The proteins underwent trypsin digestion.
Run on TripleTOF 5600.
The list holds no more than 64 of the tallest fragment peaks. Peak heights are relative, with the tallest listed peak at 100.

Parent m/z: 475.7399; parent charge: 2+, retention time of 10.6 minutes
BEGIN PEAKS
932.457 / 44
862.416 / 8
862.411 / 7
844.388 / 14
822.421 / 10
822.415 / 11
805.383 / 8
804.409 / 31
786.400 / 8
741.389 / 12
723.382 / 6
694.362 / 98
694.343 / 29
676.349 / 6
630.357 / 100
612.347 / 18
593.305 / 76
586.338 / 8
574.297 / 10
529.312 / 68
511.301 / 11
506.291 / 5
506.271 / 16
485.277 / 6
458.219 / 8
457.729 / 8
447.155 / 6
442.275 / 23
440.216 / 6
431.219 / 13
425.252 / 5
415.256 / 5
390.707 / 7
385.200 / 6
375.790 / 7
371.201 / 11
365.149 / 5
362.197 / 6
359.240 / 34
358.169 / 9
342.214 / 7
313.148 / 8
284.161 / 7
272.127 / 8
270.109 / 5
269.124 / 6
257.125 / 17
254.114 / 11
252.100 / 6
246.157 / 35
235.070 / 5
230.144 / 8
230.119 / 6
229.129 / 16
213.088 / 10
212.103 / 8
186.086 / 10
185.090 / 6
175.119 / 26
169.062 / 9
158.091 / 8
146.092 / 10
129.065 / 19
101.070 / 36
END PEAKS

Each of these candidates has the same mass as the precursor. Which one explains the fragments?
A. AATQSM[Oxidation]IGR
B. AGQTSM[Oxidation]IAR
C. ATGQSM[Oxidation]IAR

B fits best. b and y ions with a match: 2 for A, 11 for B and 7 for C.

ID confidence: secure
Peaks accounted for: 630.357: y6-64, 694.362: y6, 593.305: y5, 529.312: y5-64, 101.070: a2, 246.157: y2, 359.240: y3, 804.409: y7-18, 175.119: y1, 442.275: y4-64, 129.065: b2, 257.125: b3, 229.129: a3, 506.271: y4, 431.219: y8-18^2, 822.415: y7, 186.086: internal GQ, 358.169: b4, 158.091: y1-17, 805.383: y7-17, 342.214: y3-17, 862.411: y8-17, 676.349: y6-18, 440.216: y8^2